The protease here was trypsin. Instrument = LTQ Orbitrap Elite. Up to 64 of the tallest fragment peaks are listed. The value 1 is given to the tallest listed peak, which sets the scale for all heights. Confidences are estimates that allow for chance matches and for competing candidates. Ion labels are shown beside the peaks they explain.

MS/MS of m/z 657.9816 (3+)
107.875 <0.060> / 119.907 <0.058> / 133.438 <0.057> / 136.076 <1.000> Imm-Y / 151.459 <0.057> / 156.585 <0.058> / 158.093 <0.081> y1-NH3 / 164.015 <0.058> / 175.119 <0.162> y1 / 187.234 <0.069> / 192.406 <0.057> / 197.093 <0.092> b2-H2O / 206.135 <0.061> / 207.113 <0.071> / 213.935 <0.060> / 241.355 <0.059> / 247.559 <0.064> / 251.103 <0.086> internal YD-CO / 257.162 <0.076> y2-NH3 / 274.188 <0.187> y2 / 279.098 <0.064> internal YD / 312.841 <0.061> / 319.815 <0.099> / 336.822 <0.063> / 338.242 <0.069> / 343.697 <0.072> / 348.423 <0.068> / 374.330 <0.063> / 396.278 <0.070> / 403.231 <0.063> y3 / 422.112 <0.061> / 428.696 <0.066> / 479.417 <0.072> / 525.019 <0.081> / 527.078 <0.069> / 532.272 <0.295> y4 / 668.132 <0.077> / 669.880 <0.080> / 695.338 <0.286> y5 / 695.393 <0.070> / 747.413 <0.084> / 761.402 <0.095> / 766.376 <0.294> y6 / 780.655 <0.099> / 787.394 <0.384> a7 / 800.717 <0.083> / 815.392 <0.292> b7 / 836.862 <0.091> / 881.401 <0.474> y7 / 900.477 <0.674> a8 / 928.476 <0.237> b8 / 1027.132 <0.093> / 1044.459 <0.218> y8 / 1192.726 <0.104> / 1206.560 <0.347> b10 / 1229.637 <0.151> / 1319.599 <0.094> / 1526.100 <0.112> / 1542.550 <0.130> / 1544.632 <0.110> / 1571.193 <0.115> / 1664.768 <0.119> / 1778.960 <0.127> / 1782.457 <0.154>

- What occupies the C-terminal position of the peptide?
  R (arginine).

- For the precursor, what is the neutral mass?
  1970.923 Da, obtained as 3 × (m/z − 1.00728).

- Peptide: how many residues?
  Its length is 16 residues.

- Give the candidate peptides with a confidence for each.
    [Acetyl]-TAIDRESIYDAYEEVR: 0.99